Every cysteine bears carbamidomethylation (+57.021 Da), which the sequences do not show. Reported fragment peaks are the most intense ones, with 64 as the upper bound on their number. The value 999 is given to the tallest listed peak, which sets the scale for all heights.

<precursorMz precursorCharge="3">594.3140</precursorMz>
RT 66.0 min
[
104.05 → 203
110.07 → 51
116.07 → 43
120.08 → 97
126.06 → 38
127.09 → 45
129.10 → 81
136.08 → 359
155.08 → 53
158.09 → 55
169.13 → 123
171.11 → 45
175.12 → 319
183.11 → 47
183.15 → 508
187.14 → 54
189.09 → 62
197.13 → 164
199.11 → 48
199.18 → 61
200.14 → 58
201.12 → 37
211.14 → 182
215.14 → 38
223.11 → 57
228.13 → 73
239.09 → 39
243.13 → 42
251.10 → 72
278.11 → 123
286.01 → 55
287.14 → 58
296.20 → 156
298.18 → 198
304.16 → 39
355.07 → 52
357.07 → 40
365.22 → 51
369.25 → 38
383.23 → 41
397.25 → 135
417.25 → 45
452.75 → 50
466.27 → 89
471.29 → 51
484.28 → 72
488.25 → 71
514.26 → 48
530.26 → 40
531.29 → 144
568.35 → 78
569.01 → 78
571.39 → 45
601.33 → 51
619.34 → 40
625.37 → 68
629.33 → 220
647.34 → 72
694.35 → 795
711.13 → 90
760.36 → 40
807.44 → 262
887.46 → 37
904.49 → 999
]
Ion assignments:
175.12,y1
304.16,y2
417.25,y3
531.29,y4
694.35,y5
807.44,y6
904.49,y7
452.75,y7++
199.11,b2
298.18,b3
397.25,b4
484.28,b5
647.34,b6
158.09,y1-NH3
287.14,y2-NH3
514.26,y4-NH3
887.46,y7-NH3
466.27,b5-H2O
629.33,b6-H2O
171.11,a2
369.25,a4
619.34,a6
169.13,internal-PV-CO
183.15,internal-PI-CO
197.13,internal-PV
200.14,internal-NI-CO
211.14,internal-PI
215.14,internal-IE-CO
223.11,internal-SY-CO
228.13,internal-NI
243.13,internal-IE
251.10,internal-SY
278.11,internal-YN
296.20,internal-PVV
383.23,internal-PVVS
488.25,internal-PIYN
601.33,internal-PIYNI
104.05,imm(M)
136.08,imm(Y)
Likeliest peptide: TPVVSYMVPIYNIER (0.90)
PTMs: none; Elemental formula: C82H129N19O23S; Share of listed intensity explained: 81%; Cleavages seen: 12 of 14; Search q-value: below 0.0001; Precursor neutral mass: 1779.920 Da

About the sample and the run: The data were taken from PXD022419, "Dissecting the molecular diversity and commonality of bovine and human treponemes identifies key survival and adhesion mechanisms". The sample: material: cell pellet. The digest was prepared with trypsin. The instrument was Q Exactive.